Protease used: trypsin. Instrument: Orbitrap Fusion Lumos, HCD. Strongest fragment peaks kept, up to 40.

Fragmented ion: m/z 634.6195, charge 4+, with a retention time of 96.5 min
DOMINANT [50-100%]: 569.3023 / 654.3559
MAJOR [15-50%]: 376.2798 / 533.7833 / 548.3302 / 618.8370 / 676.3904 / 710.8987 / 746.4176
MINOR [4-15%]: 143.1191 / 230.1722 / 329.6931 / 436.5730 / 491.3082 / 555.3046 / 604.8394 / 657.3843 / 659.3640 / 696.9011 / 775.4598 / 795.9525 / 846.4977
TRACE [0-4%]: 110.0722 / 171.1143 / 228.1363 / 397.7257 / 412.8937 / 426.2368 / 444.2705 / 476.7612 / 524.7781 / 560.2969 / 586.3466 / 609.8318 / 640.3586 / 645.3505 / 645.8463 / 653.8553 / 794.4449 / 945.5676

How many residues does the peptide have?
Length: 22 residues.

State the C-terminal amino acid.
K = lysine.

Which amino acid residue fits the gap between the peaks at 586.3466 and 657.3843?
Gap: 71.0377 | Match: alanine (A) | Residue mass: 71.0371

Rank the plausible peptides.
(+229.16)-VDAAAHGTNAVAIAVVAVQGDK(+229.16)
How sure: 0.99
Close rivals: -

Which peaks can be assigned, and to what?
110.07 imm(H), 143.12 internal-AV-CO, 171.11 internal-AV, 228.14 internal-VQ, 230.17 whole tag, 329.69 y4-H2O^2, 376.28 y1, 397.73 b6^2, 426.24 b7^2, 444.27 b2, 476.76 b8^2, 491.31 y2, 524.78 b9-H2O^2, 533.78 b9^2, 548.33 y3, 560.30 b10-H2O^2, 569.30 b10^2, 586.35 b4, 609.83 b11-H2O^2, 618.84 b11^2, 645.35 b12-H2O^2, 645.85 b12-NH3^2, 654.36 b12^2, 657.38 b5, 659.36 y4-NH3, 676.39 y4, 710.90 b13^2, 746.42 b14^2, 775.46 y5, 794.44 b6, 795.95 b15^2, 846.50 y6, 945.57 y7

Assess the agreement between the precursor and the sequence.
Computed m/z 634.6128, giving +10.5 ppm error.

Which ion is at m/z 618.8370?
The peak at m/z 618.8370 comes from b11^2, that is, the first 11 residues (VDAAAHGTNAV), charge 2+.

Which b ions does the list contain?
b2, b4, b5, b6, b7, b8, b9, b10, b11, b12, b13, b14 and b15.

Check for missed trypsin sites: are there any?
Missed sites: 0.